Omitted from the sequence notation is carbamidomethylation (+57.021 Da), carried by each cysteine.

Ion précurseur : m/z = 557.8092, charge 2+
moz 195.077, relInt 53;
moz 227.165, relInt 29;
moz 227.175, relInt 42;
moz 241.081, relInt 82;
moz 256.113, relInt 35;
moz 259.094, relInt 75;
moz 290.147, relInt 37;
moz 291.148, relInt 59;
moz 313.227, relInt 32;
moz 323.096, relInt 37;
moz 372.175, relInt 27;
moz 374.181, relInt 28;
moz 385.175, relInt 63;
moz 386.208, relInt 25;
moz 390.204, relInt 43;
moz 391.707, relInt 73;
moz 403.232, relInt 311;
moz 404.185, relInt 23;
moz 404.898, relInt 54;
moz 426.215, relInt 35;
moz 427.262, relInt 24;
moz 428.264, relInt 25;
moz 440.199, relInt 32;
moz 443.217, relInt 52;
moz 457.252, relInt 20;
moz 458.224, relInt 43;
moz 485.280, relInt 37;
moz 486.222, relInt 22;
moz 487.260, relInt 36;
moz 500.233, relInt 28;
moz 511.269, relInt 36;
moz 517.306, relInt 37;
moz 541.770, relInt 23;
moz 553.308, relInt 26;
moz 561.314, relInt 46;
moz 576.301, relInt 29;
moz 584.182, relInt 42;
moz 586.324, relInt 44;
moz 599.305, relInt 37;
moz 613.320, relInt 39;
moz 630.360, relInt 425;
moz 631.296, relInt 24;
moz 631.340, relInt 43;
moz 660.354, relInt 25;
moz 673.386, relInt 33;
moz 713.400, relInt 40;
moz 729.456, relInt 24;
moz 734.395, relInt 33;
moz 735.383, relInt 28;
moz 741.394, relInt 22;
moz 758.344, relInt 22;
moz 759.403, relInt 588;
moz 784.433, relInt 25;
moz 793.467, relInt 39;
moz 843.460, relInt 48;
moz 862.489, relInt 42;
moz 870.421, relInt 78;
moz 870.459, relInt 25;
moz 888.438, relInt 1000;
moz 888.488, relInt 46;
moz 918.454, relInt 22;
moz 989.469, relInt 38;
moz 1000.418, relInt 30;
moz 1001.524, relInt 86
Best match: LLEEAGVIDR, firm
PTMs: none | Matched intensity: 62% | Bonds covered: 7 of 9 | From protein: Transcriptional regulator, AsnC family (BruAb2_0459, Q578Q2) | Residues: 44-53 | Neutral mass: 1113.604 Da
Assignments:
888.44,y8
759.40,y7
630.36,y6
403.23,y3
1001.52,y9
241.08,int(EE-H2O)
259.09,int(EE)
443.22,int(LEEA)
227.18,b2
613.32,b6
290.15,y2
485.28,y4-NH3
372.18,int(LEE)
386.21,y3-NH3
741.39,y7-H2O

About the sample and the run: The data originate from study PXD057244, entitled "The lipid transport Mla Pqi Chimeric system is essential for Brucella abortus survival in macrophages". Taxon: Brucella abortus. The study characterises Mpc, a lipid transport complex with homology to the Mla and Pqi systems, in Brucella abortus, looking at its roles in envelope stress tolerance, macrophage survival and outer membrane vesicle lipid composition. This proteomics dataset is a Strep-tag pull-down of MpcA from a strain carrying chromosomal MpcA-StrepTag, used to identify its interaction partners. The sample: material: cell lysate; extract: Strep-tag affinity pull-down of MpcA (MagStrep XT beads). Proteins were proteolysed with trypsin. The experiment used timsTOF Pro as its mass spectrometer.